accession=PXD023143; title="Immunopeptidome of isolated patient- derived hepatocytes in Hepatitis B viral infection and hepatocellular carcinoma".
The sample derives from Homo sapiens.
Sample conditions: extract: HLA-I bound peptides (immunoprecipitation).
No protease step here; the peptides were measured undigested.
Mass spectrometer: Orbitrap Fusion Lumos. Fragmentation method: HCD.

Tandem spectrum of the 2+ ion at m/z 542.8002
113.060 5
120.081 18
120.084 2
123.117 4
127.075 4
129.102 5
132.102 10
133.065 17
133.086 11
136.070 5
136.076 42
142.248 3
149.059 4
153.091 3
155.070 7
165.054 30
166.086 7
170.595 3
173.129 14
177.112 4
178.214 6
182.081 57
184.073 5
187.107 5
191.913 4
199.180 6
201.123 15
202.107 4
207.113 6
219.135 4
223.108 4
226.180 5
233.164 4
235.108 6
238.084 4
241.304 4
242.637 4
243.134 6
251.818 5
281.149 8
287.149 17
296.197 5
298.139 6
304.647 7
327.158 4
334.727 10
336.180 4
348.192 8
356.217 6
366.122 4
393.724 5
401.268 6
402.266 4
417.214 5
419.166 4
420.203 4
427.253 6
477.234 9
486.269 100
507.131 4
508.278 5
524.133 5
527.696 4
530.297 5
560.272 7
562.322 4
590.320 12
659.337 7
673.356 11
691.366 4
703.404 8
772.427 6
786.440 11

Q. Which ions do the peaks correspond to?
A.
- immonium Y, 136.076
- y(1), 182.081
- a(2), 207.113
- b(2), 235.108
- y(2), 281.149
- b(3), 348.192
- int LEL, 356.217
- int ALEL, 427.253
- b(4), 477.234
- a(5), 562.322
- b(5), 590.320
- b(6), 703.404
- b(7)-H2O, 786.440

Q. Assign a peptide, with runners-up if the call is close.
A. YALELLTVY, very high

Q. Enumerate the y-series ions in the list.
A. y1 and y2.

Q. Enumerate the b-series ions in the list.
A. b2, b3, b4, b5 and b6.

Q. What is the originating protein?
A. 2'-5'-oligoadenylate synthase 1 (OAS1, P00973), residues 230 to 238; it is shared, with other genes numbering 1.

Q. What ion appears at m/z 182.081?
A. m/z 182.081 is due to y(1), that is, the last residue (Y), charge 1+.